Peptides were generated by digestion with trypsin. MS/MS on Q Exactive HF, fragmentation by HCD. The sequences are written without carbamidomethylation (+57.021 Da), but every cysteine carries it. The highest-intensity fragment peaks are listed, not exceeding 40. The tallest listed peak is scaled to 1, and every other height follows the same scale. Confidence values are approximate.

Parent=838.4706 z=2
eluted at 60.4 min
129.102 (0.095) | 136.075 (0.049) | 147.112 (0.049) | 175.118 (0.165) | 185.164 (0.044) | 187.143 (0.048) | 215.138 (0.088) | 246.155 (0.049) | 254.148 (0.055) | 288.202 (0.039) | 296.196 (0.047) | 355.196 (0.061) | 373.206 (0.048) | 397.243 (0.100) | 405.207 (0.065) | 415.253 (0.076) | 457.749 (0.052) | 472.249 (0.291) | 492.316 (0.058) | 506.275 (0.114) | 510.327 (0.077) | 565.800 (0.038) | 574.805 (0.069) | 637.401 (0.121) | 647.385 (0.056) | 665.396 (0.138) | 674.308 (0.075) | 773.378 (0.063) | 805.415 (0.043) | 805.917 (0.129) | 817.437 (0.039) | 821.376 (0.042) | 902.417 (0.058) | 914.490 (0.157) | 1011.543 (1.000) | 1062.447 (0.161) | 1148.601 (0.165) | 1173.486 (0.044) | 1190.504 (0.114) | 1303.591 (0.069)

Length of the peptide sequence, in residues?
A total of 15 residues.

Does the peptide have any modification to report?
No, none.

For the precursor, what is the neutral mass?
1674.927 Da, calculated as (m/z − 1.00728) × 2.

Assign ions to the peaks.
y1 +R at 175.118, y2 +L at 288.202, y7 at 817.437, y8 +P at 914.490, y8 2+ at 457.749, y9 +P at 1011.543, y9 2+ at 506.275, y10 +H at 1148.601, y10 2+ at 574.805, b2 +LT at 215.138, b4 +VT at 415.253, b6 +LH at 665.396, y10-H2O 2+ at 565.800, b3-H2O at 296.196, b4-H2O at 397.243, b5-H2O at 510.327, b6-H2O at 647.385, a2 at 187.143, a6 at 637.401

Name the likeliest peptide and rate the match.
* LTVTLHPPPTETTLR, probability 0.99

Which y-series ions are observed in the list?
y1, y2, y7, y8, y9 and y10.

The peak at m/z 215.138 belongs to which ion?
The ion b2 gives the peak at m/z 215.138; it corresponds to the first 2 residues (LT), charge 1+.

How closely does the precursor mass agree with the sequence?
From the calculated m/z, 838.4725, an error of -2.3 ppm follows.